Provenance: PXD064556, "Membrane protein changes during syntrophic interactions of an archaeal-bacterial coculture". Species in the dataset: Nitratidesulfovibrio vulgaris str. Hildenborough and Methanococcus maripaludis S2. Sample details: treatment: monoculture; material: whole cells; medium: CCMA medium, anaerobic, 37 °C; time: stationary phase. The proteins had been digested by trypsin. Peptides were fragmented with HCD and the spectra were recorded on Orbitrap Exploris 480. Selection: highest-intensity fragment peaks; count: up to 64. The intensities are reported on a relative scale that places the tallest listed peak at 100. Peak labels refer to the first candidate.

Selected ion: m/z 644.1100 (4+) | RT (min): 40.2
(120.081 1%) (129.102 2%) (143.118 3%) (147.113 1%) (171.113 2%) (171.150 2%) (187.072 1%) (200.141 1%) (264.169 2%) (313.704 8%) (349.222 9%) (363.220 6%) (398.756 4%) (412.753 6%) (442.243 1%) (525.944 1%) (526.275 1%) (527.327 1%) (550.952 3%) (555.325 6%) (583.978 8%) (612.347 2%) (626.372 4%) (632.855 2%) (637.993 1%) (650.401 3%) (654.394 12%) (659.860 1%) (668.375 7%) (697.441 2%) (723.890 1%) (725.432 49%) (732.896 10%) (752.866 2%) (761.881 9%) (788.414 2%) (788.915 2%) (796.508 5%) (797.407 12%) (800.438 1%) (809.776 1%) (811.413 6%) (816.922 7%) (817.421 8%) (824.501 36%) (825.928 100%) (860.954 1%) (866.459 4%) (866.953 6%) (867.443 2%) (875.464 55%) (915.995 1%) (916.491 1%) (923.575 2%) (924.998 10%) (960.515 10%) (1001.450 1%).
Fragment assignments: F immonium at 120.081, y1-H2O at 129.102, a2 at 143.118, y1 at 147.113, b2 at 171.113, int. GE at 187.072, b7²⁺ at 363.220, b8²⁺ at 412.753, b4 at 442.243, y14³⁺ at 550.952, b5 at 555.325, y15³⁺ at 583.978, y10²⁺ at 632.855, y5 at 650.401, b6 at 654.394, y11-NH3²⁺ at 659.860, y11²⁺ at 668.375, a7 at 697.441, y12-H2O²⁺ at 723.890, b7 at 725.432, y12²⁺ at 732.896, y13-H2O²⁺ at 788.414, y13-H2O²⁺ iso1 at 788.915, a8 at 796.508, b22³⁺ at 809.776, y14-H2O²⁺ at 816.922, y14-NH3²⁺ at 817.421, b8 at 824.501, y14²⁺ at 825.928, y15-H2O²⁺ at 866.459, y15-NH3²⁺ at 866.953, y15²⁺ at 875.464, y16-H2O²⁺ at 915.995, y16-NH3²⁺ at 916.491, b9 at 923.575, y16²⁺ at 924.998, y17²⁺ at 960.515
Possible identities:
1. GLRDLVAVVGEEALTERDRSFLK, 99%
Modified residues: none; Precursor mass error: +5.3 ppm; Share of listed intensity explained: 84%; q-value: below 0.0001; Source protein: A-type ATP synthase subunit B (atpB, Q6LYE6); Position in protein: 386-408; Species: Methanococcus maripaludis; Neutral mass: 2572.411 Da; Order taken from the database: G1-L2, R3-D4, G10-E11, L14-D18, R19-L22